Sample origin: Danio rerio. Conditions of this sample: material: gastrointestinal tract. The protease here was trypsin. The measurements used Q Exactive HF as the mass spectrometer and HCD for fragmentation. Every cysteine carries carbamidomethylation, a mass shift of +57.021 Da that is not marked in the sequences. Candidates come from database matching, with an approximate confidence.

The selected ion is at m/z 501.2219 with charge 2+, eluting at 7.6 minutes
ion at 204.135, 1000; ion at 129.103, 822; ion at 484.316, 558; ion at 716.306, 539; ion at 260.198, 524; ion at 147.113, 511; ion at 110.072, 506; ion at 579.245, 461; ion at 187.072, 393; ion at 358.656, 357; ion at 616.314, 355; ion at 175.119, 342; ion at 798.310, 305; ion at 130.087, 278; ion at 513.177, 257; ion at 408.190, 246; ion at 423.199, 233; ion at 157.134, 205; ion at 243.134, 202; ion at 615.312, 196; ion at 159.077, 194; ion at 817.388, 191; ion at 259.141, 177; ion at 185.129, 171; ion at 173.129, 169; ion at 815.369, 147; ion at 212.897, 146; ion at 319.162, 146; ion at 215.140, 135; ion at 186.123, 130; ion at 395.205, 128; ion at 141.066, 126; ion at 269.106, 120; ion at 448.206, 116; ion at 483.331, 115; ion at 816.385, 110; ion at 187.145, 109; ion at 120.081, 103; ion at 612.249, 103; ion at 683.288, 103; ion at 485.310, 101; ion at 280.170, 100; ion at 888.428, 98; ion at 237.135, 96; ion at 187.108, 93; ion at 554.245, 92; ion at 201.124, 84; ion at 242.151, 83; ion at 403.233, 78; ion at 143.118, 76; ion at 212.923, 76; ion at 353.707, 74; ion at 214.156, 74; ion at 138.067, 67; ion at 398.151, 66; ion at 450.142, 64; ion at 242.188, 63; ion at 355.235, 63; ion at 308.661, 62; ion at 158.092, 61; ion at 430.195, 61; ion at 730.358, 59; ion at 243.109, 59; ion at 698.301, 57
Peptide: GEVHMEDGK
P(correct): 0.99
PTMs: none | Monoisotopic mass: 1000.4284 Da | Precursor error: +0.8 ppm | Explained intensity: 58% | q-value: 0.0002 | From protein: Glyceraldehyde-3-phosphate dehydrogenase 2 (gapdh-2, Q5MJ86) | Residues the ladder does not order: G1-E2
Assigned peaks:
110.072,imm H
129.103,y1-18
130.087,y1-17
147.113,y1
159.077,a2
186.123,y2-18
187.072,b2
187.108,y2-17
204.135,y2
237.135,int VH
269.106,int HM
319.162,y3
358.656,y6^2
395.205,a4
398.151,int HME
408.190,y7^2
423.199,b4
430.195,y4-18
448.206,y4
513.177,int HMED
554.245,b5
579.245,y5
683.288,b6
698.301,y6-18
716.306,y6
798.310,b7
815.369,y7